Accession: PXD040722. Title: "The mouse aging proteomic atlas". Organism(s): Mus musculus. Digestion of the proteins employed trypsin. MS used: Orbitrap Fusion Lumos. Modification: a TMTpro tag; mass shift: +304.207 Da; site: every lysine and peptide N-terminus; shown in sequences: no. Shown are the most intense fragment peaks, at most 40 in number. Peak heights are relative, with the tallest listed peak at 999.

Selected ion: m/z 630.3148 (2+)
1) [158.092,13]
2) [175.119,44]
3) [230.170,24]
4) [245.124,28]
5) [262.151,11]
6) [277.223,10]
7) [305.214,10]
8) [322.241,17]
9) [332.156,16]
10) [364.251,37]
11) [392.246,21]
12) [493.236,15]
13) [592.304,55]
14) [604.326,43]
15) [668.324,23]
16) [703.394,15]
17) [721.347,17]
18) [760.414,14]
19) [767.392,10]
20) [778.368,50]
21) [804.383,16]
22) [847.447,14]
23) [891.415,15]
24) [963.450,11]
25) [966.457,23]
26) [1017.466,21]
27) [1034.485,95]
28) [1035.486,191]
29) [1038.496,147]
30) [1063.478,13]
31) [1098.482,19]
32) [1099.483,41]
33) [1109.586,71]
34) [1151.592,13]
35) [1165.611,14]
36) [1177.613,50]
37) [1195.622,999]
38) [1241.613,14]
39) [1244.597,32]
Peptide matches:
- SM[+15.9949]EVGSSSR, 0.90
Modified residues: oxidation on M2 | Formula: C43[13C]7H87N13[15N]2O20S | Calculated monoisotopic mass: 1258.6148 Da | Intensity explained: 18% | Cleavages seen: 6 of 8 | Observed mass: 1258.615 Da | Order not fixed by the main ion series: G5-S7
Identified fragments:
m/z 158.092: y1-NH3
m/z 175.119: y1
m/z 245.124: y2-NH3
m/z 262.151: y2
m/z 305.214: intact tag
m/z 332.156: y3-NH3
m/z 364.251: a1
m/z 392.246: b1
m/z 493.236: y5
m/z 592.304: y6
m/z 604.326: b3-CH4SO
m/z 668.324: b3
m/z 703.394: b4-CH4SO
m/z 721.347: y7
m/z 760.414: b5-CH4SO
m/z 767.392: b4
m/z 804.383: y8-CH4SO
m/z 847.447: b6-CH4SO